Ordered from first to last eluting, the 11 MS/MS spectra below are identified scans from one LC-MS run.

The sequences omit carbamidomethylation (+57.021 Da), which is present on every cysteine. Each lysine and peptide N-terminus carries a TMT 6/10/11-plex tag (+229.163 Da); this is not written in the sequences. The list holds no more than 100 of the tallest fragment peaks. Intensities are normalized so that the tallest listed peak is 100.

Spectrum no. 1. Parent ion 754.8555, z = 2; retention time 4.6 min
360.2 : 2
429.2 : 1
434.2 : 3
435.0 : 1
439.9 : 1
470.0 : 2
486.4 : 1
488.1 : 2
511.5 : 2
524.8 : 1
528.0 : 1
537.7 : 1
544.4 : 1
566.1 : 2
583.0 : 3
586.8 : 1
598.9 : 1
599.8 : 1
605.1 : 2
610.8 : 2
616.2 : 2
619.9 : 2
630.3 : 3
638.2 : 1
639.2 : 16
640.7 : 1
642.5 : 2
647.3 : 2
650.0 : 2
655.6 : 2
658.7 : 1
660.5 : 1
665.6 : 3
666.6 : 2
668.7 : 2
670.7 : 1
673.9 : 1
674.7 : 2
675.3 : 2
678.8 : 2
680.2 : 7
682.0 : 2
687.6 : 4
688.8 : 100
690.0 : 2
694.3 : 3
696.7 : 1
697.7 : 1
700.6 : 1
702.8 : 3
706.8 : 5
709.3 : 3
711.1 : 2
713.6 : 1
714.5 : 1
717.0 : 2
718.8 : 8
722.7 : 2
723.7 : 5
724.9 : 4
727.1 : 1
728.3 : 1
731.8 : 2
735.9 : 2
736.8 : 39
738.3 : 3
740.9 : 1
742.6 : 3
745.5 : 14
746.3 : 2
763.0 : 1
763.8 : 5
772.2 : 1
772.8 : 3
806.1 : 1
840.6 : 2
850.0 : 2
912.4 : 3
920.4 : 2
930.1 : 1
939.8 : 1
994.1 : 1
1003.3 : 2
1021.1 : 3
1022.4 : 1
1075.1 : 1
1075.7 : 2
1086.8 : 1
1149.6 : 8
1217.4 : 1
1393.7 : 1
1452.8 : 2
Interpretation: GM(+15.99)PQM(+15.99)NTQQVN
Certainty: 0.90
Assignments:
* 360.2 = y_3
* 434.2 = b_2
* 745.5 = prec-H2O++
* 920.4 = b_6
* 1149.6 = b_8

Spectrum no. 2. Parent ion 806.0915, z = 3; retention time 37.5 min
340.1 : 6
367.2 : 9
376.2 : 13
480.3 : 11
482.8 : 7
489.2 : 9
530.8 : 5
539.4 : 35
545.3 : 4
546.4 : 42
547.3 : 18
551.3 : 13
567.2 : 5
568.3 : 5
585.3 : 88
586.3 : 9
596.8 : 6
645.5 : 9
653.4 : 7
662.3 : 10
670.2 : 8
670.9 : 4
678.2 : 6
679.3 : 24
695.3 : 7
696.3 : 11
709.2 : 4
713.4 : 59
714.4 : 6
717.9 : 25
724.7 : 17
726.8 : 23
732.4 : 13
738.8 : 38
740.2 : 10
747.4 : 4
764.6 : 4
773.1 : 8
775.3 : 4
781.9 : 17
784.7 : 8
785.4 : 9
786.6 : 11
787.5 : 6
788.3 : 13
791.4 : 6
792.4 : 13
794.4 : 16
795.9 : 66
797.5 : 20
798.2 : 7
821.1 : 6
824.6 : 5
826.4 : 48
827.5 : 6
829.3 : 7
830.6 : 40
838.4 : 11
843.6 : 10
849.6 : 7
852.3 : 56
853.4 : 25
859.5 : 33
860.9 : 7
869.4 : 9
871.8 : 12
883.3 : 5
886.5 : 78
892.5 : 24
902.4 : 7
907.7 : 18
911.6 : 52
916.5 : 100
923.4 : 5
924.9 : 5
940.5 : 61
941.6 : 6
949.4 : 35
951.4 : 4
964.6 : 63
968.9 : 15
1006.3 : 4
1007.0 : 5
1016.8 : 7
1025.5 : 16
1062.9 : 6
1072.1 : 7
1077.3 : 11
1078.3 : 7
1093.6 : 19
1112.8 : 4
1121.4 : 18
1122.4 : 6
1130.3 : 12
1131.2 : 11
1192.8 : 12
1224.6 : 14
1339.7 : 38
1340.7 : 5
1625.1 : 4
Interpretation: HLAQIGDEMDHNIQPTLVR
Certainty: 0.99
Assignments:
* 367.2 = b_1
* 480.3 = b_2
* 482.8 = b_7++
* 539.4 = y_9++
* 551.3 = b_3
* 585.3 = y_5
* 586.3 = y_5 iso1
* 596.8 = y_10++
* 653.4 = y_11-H2O++
* 662.3 = y_11++ or b_4-NH3
* 670.2 = b_10++
* 679.3 = b_4
* 695.3 = y_6-H2O
* 713.4 = y_6
* 714.4 = y_6 iso1
* 717.9 = y_12-H2O++
* 726.8 = y_12++
* 738.8 = b_11++
* 792.4 = b_5
* 795.9 = b_12++
* 826.4 = y_7
* 827.5 = y_7 iso1
* 843.6 = b_13-H2O++
* 849.6 = b_6
* 852.3 = b_13++
* 869.4 = y_15++
* 916.5 = b_14++
* 940.5 = y_8
* 941.6 = y_8 iso1
* 964.6 = b_7 or b_15++
* 968.9 = y_17++
* 1025.5 = y_18++
* 1072.1 = b_17++
* 1093.6 = b_8
* 1121.4 = b_18++
* 1224.6 = b_9
* 1339.7 = b_10
* 1340.7 = b_10 iso1

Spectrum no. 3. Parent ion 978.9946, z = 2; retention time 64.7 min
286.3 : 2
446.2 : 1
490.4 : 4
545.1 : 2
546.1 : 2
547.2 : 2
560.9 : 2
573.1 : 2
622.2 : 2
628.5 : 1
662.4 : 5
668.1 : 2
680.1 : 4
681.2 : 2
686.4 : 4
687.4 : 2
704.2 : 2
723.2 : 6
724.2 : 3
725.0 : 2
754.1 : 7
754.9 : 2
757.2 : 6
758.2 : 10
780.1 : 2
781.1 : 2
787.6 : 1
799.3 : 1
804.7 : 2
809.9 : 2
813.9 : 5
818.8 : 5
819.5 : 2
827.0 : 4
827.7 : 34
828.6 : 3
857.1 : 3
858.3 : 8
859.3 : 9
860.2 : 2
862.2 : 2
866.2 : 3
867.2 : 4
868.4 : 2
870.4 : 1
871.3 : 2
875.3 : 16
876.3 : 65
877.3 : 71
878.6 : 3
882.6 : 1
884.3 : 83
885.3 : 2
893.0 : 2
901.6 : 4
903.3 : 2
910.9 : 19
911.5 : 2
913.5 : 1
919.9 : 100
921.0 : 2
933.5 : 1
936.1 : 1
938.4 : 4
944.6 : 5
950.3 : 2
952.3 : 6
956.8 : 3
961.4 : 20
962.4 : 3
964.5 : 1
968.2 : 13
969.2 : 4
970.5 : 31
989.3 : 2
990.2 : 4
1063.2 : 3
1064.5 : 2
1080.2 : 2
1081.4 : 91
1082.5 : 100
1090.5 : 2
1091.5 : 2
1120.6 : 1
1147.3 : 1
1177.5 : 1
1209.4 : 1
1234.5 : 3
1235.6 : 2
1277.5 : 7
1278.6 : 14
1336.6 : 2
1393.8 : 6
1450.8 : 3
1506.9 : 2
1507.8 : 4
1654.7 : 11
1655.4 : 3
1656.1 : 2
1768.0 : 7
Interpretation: SGM(+15.99)TTGSTLPVDGGFLAT
Certainty: 0.90
Assignments:
* 547.2 = y_6-H2O
* 622.2 = b_4
* 680.1 = y_7
* 681.2 = y_7 iso1
* 723.2 = b_5
* 724.2 = b_5 iso1
* 858.3 = y_9-H2O
* 859.3 = y_9-NH3
* 860.2 = y_9-NH3 iso1
* 867.2 = b_7
* 868.4 = b_7 iso1
* 876.3 = y_9
* 968.2 = b_8
* 969.2 = b_8 iso1
* 1081.4 = b_9
* 1234.5 = y_13
* 1235.6 = y_13 iso1
* 1277.5 = b_11

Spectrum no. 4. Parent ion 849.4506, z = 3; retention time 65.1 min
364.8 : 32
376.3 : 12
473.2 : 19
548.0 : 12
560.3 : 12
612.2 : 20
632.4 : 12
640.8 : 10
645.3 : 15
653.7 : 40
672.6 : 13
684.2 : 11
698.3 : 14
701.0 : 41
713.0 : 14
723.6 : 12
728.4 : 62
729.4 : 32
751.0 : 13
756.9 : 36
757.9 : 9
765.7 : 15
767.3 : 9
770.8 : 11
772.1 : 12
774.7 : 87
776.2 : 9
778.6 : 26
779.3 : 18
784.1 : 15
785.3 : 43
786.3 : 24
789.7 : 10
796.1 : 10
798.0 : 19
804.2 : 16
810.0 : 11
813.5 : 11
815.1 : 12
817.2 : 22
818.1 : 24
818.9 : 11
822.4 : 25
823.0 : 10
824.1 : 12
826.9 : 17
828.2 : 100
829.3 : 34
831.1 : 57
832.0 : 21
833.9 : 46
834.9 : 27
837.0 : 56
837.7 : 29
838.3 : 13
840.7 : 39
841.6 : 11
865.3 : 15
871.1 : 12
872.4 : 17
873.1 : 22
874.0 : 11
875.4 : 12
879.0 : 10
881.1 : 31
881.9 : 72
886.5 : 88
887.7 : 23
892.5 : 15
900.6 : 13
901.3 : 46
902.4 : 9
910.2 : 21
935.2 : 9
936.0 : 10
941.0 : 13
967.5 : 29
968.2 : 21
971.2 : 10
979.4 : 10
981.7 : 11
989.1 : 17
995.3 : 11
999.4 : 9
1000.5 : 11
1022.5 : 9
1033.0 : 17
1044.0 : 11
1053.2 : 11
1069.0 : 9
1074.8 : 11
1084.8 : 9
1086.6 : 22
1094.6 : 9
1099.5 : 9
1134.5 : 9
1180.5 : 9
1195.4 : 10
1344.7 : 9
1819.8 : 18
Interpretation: ATAPVSFNYYGM(+15.99)ITGPPASK
Certainty: 0.99
Assignments:
* 364.8 = y_5++
* 376.3 = y_1
* 473.2 = b_3
* 672.6 = b_10++
* 684.2 = y_11++
* 701.0 = b_11++
* 728.4 = y_5
* 729.4 = y_5 iso1
* 765.7 = y_12++ or b_12-H2O++
* 774.7 = b_12++
* 785.3 = y_6
* 786.3 = y_6 iso1
* 831.1 = b_13++
* 881.9 = b_14++
* 886.5 = y_7
* 887.7 = y_7 iso1
* 901.3 = b_15-H2O++
* 910.2 = b_15++
* 989.1 = y_16++
* 1000.5 = b_8-NH3
* 1180.5 = b_9

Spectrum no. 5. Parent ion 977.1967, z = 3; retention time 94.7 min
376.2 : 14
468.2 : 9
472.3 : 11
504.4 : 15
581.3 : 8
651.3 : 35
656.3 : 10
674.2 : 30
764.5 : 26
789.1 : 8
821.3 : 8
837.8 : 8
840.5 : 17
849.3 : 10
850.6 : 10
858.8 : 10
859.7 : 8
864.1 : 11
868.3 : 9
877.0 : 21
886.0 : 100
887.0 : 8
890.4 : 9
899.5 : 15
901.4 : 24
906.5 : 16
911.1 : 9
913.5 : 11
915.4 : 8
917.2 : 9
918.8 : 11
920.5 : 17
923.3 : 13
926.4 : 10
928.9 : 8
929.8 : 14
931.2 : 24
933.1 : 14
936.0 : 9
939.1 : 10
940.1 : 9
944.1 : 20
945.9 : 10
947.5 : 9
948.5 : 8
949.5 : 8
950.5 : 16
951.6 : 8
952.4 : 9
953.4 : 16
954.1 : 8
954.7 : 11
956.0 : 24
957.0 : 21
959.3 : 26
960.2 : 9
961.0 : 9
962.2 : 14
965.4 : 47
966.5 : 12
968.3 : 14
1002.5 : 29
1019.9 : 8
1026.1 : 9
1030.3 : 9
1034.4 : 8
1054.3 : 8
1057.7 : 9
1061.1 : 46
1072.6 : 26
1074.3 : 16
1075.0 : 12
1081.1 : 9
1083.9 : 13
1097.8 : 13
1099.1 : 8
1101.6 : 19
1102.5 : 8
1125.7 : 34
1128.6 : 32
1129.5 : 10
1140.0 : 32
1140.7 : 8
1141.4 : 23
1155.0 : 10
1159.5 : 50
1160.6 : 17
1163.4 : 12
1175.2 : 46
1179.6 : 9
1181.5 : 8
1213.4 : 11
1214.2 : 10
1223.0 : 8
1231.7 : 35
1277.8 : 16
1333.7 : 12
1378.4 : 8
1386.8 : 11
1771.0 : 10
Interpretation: LETTPSITSPPENTMVTHLFQK
Certainty: 0.99
Assignments:
* 376.2 = y_1
* 472.3 = b_2
* 504.4 = y_2
* 651.3 = y_3
* 656.3 = b_4-H2O
* 764.5 = y_4
* 789.1 = y_11++
* 837.8 = y_12++
* 840.5 = b_14-H2O++ or b_6-H2O
* 849.3 = b_14++
* 886.0 = y_13++
* 901.4 = y_5
* 915.4 = b_15++
* 1002.5 = y_6
* 1072.6 = b_8
* 1101.6 = y_7
* 1102.5 = y_7 iso1
* 1128.6 = y_18++
* 1140.0 = b_19++
* 1159.5 = b_9
* 1160.6 = b_9 iso1
* 1213.4 = b_20++
* 1277.8 = b_21++
* 1333.7 = y_9
* 1771.0 = y_13

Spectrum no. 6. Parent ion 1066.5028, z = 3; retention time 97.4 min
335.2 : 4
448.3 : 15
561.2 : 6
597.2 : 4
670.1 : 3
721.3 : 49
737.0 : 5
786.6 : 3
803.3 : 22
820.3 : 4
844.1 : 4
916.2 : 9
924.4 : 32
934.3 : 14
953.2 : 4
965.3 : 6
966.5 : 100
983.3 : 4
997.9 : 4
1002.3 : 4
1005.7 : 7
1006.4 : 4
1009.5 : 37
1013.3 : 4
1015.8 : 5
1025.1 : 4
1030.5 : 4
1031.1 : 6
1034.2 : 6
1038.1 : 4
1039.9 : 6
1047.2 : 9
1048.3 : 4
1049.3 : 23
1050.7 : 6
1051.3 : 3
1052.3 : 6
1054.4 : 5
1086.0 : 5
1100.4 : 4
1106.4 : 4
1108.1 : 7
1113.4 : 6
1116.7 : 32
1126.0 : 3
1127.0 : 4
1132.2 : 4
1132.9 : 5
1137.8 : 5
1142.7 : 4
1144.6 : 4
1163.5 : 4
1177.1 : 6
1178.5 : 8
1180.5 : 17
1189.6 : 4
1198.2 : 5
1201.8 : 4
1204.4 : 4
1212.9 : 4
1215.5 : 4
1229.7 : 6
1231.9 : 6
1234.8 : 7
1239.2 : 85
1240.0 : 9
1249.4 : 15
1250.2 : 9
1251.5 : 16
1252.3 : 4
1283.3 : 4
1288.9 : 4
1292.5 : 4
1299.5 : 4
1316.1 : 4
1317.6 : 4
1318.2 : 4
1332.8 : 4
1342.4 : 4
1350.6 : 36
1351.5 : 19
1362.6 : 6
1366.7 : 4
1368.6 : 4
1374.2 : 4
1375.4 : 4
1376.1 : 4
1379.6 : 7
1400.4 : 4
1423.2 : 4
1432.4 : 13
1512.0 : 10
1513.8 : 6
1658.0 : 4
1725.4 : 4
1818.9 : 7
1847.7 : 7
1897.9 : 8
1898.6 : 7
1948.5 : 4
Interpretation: NMNTLYPDATPEELQAMDNVCIICR
Certainty: 0.99
Assignments:
* 335.2 = y_2
* 448.3 = y_3
* 721.3 = y_5
* 803.3 = b_5
* 820.3 = y_6
* 916.2 = y_15-NH3++ or y_7-H2O
* 924.4 = y_15++
* 934.3 = y_7
* 966.5 = b_6
* 1009.5 = b_16++
* 1049.3 = y_8
* 1116.7 = y_19++
* 1163.5 = y_9-NH3
* 1178.5 = b_8
* 1180.5 = y_9
* 1198.2 = y_20++
* 1239.2 = b_20++
* 1249.4 = b_9
* 1251.5 = y_10
* 1350.6 = b_10
* 1351.5 = b_10 iso1
* 1379.6 = y_11
* 1432.4 = b_23++
* 1512.0 = b_24++
* 1818.9 = b_14
* 1847.7 = y_15

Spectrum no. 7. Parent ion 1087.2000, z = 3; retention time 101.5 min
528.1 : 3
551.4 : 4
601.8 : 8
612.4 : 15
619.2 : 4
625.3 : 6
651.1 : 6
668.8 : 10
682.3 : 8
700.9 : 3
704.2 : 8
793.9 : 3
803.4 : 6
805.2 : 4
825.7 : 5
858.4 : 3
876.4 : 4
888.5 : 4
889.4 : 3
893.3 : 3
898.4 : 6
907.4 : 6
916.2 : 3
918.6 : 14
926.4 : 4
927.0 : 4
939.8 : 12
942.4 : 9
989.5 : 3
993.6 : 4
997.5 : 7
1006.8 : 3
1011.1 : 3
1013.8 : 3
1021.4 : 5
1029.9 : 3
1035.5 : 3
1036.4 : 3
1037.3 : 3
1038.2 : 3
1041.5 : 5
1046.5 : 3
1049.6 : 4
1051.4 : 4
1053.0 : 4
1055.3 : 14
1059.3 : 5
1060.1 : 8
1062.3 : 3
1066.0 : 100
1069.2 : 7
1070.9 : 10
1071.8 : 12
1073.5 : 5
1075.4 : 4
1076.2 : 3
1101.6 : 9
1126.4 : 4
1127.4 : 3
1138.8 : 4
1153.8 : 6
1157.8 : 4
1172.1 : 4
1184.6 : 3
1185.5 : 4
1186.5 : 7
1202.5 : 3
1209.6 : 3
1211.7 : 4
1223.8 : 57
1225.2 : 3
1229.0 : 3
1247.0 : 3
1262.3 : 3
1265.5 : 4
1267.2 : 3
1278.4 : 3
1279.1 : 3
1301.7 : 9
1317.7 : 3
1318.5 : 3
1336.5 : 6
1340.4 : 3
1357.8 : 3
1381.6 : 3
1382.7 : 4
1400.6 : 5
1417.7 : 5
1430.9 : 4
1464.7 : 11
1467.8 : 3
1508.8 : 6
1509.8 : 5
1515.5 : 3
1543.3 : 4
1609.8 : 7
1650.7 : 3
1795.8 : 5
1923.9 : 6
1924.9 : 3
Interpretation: GLGPAGPFEM(+15.99)VYWTGDIPAHDVWQQSR
Certainty: 0.99
Assignments:
* 601.8 = b_10++
* 612.4 = y_10++
* 625.3 = b_5
* 668.8 = y_11++
* 682.3 = b_6
* 704.2 = y_5
* 803.4 = y_6
* 918.6 = y_7
* 1055.3 = y_8
* 1126.4 = y_9
* 1127.4 = y_9 iso1
* 1184.6 = b_10-H2O
* 1202.5 = b_10
* 1223.8 = y_10
* 1229.0 = b_21++
* 1301.7 = b_11
* 1336.5 = y_11
* 1464.7 = b_12
* 1508.8 = y_13
* 1509.8 = y_13 iso1
* 1543.3 = b_26++
* 1609.8 = y_14
* 1650.7 = b_13
* 1795.8 = y_15
* 1923.9 = b_16
* 1924.9 = b_16 iso1

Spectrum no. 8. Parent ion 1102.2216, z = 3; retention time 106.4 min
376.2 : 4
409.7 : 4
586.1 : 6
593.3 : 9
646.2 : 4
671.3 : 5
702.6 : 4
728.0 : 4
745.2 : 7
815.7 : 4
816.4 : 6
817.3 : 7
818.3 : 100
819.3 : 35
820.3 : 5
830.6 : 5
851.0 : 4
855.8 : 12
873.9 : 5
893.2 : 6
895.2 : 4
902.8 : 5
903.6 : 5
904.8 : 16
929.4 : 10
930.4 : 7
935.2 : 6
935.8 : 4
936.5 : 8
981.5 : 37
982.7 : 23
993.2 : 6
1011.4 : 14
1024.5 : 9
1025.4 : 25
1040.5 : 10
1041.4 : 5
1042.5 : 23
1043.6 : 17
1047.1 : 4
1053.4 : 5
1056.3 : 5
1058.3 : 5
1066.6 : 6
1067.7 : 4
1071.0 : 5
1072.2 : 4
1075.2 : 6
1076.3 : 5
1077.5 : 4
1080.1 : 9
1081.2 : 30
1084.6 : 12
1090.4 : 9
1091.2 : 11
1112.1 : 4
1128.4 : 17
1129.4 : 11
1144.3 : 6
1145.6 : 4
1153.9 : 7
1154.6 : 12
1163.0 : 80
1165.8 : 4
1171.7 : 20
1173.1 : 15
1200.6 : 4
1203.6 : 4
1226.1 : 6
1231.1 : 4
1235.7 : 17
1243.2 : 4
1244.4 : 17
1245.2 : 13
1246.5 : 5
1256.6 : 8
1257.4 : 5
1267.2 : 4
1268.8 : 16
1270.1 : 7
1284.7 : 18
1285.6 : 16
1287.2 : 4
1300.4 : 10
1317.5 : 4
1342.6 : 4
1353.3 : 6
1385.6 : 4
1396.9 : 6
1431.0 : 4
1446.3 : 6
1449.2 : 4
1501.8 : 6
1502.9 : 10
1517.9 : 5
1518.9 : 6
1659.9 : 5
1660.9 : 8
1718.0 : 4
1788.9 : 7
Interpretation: GTSGNVALLELGCGTGANFQFYPQGCK
Certainty: 0.99
Assignments:
* 376.2 = y_1
* 593.3 = y_3
* 646.2 = b_5
* 745.2 = b_6
* 816.4 = b_7
* 818.3 = y_5
* 819.3 = y_5 iso1
* 830.6 = b_15++
* 873.9 = y_13++
* 929.4 = b_8
* 981.5 = y_6
* 1011.4 = y_16++
* 1024.5 = b_9-H2O
* 1025.4 = b_19++ or b_9-NH3
* 1042.5 = b_9
* 1043.6 = b_9 iso1
* 1080.1 = b_20-H2O++
* 1128.4 = y_7
* 1129.4 = y_7 iso1
* 1154.6 = b_10-NH3
* 1163.0 = b_21++
* 1171.7 = b_10
* 1244.4 = b_22++
* 1256.6 = y_8
* 1257.4 = y_8 iso1
* 1284.7 = b_11
* 1285.6 = b_11 iso1
* 1501.8 = b_13
* 1517.9 = y_10
* 1518.9 = y_10 iso1
* 1659.9 = b_15

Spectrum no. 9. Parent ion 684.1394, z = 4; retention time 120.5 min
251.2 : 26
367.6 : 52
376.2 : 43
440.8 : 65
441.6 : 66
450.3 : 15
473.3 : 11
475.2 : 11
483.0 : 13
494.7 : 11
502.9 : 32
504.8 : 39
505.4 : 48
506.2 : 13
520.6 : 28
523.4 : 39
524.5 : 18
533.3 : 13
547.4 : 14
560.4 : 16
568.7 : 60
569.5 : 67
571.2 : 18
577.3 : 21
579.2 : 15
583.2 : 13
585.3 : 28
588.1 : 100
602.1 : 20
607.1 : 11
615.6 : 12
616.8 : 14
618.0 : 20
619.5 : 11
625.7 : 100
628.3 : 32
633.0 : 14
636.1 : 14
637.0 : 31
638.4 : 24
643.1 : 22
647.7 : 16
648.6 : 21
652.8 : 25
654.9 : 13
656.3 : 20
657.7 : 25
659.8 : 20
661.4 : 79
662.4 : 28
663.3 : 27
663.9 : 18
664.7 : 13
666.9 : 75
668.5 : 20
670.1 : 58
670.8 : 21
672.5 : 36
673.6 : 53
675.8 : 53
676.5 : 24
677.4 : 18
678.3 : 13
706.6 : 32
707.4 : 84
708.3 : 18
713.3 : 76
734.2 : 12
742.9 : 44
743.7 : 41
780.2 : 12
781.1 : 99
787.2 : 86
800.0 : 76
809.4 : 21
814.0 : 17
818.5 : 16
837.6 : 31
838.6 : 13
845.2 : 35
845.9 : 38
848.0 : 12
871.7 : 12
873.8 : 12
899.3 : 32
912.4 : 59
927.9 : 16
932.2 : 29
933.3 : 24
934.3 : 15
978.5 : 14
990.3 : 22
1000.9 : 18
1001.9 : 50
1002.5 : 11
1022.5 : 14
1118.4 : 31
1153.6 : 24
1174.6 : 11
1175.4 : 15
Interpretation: ITTEEEIEFYIQQFKK
Certainty: 0.90
Assignments:
* 376.2 = y_1
* 588.1 = b_8++
* 656.3 = b_4-H2O
* 661.4 = b_9++
* 742.9 = b_10++
* 845.2 = y_9++
* 1174.6 = b_8

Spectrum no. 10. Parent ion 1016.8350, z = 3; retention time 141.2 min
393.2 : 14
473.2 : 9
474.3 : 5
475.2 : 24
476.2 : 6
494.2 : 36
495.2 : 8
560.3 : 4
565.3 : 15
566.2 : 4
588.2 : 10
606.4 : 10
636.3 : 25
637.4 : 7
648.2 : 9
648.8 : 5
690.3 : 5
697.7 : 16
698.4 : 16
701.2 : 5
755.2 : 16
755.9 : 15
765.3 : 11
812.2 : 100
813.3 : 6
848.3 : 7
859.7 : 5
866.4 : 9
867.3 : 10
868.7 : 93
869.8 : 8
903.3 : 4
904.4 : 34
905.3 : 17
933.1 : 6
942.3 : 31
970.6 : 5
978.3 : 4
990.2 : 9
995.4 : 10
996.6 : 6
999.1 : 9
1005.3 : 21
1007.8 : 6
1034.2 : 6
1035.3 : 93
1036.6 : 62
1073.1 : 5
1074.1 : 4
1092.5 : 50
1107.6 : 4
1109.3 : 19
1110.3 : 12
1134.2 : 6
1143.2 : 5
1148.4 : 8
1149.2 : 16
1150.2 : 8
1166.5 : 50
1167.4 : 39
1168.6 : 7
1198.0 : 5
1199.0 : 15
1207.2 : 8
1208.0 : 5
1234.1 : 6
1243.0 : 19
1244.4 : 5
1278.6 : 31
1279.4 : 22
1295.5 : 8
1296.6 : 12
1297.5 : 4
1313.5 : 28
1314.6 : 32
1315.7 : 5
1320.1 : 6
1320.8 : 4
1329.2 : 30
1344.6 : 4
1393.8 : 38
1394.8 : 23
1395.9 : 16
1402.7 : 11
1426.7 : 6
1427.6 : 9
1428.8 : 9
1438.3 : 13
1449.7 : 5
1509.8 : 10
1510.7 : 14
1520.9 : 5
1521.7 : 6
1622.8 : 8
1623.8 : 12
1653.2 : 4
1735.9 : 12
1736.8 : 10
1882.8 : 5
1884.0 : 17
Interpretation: EALM(+15.99)DVMPYVDILFGNETEAATFAR
Certainty: 0.98
Assignments:
* 393.2 = y_3
* 494.2 = y_4
* 495.2 = y_4 iso1
* 565.3 = y_5
* 566.2 = y_5 iso1
* 636.3 = y_6
* 637.4 = y_6 iso1
* 690.3 = b_4
* 765.3 = y_7
* 812.2 = b_12++
* 848.3 = y_8-H2O
* 866.4 = y_8
* 868.7 = b_13++
* 904.4 = b_6
* 905.3 = b_6 iso1
* 933.1 = b_14-H2O++
* 942.3 = b_14++
* 970.6 = b_15++
* 978.3 = y_9-NH3
* 995.4 = y_9
* 996.6 = y_9 iso1
* 1035.3 = b_7
* 1073.1 = y_19++
* 1092.5 = b_17++ or y_10-NH3
* 1109.3 = y_10
* 1110.3 = y_10 iso1
* 1148.4 = y_11-H2O
* 1166.5 = y_11
* 1167.4 = y_11 iso1
* 1198.0 = b_19-H2O++
* 1207.2 = b_19++
* 1243.0 = b_20++
* 1278.6 = b_21++
* 1295.5 = b_9
* 1313.5 = y_12
* 1402.7 = b_23++
* 1426.7 = y_13
* 1428.8 = b_24-H2O++
* 1509.8 = b_11
* 1521.7 = y_14-H2O
* 1622.8 = b_12
* 1735.9 = b_13
* 1736.8 = b_13 iso1
* 1882.8 = b_14

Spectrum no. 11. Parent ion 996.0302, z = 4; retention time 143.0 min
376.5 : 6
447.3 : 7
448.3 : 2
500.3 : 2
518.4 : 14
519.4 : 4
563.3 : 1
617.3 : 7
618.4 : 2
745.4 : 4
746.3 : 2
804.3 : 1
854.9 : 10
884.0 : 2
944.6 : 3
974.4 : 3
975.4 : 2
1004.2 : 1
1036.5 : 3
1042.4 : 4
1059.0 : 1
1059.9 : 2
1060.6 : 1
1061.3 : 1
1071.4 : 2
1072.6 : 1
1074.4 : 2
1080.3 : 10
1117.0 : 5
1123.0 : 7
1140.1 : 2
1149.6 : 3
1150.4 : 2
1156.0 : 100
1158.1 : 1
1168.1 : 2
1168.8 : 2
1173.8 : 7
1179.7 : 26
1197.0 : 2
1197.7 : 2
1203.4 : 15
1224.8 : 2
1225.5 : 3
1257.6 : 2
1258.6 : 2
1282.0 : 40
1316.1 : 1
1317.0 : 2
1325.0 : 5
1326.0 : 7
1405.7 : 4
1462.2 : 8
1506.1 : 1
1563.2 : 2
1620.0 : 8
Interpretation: LAETVSQLWPALQELAHCGNLSCLSDLQVAAK
Certainty: 0.90
Assignments:
* 447.3 = y_2
* 448.3 = y_2 iso1
* 518.4 = y_3
* 519.4 = y_3 iso1
* 617.3 = y_4
* 618.4 = y_4 iso1
* 745.4 = y_5
* 746.3 = y_5 iso1
* 1080.3 = y_27+++
* 1173.8 = y_9
* 1224.8 = b_20++
* 1325.0 = b_22++
* 1620.0 = y_27++

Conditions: The biological source of the sample is Mus musculus. Experimental condition: material: liver; strain: Collaborative Cross inbred strains (mixed); mixed: 10 Collaborative Cross mice of both sexes plus pooled reference channel. Digestion protease: trypsin. Tandem mass spectra were obtained on Orbitrap Fusion Lumos by means of CID fragmentation. Fragment m/z values are accurate only to about 0.5.